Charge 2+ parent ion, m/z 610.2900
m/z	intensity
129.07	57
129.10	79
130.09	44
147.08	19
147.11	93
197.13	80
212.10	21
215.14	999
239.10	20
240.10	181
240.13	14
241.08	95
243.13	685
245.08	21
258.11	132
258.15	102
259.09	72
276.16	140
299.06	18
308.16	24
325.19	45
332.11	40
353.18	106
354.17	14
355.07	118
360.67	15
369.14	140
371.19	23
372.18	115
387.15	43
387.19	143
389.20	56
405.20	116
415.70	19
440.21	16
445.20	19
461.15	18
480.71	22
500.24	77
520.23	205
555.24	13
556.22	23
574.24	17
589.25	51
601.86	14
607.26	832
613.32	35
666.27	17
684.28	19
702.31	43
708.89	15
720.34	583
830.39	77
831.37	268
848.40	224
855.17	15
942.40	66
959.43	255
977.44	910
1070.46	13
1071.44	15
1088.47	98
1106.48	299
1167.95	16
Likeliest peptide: LEEQLSDEEK (99%)
From protein: F-actin-capping protein subunit alpha-2 (CAPZA2, P47755)
Protein's organism: Homo sapiens
Identified fragments: 147.11 is y1 +K; 276.16 is y2 +E; 405.20 is y3 +E; 520.23 is y4 +D; 607.26 is y5 +S; 720.34 is y6 +L; 360.67 is y6(2+); 848.40 is y7 +Q; 977.44 is y8 +E; 1106.48 is y9 +E; 243.13 is b2 +LE; 372.18 is b3 +E; 500.24 is b4 +Q; 613.32 is b5 +L; 129.10 is y1-H2O; 130.09 is y1-NH3; 258.15 is y2-H2O; 387.19 is y3-H2O; 589.25 is y5-H2O; 830.39 is y7-H2O; 831.37 is y7-NH3; 415.70 is y7-H2O(2+); 959.43 is y8-H2O; 480.71 is y8-NH3(2+); 1088.47 is y9-H2O; 354.17 is b3-H2O; 215.14 is a2; 240.10 is int(EQ-H2O); 241.08 is int(EE-H2O); 245.08 is int(DE); 258.11 is int(EQ); 259.09 is int(EE); 332.11 is int(SDE); 353.18 is int(EQL-H2O); 371.19 is int(EQL); 445.20 is int(LSDE); 461.15 is int(SDEE)

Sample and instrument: Origin (species): Homo sapiens. Note that fragmentation was by HCD.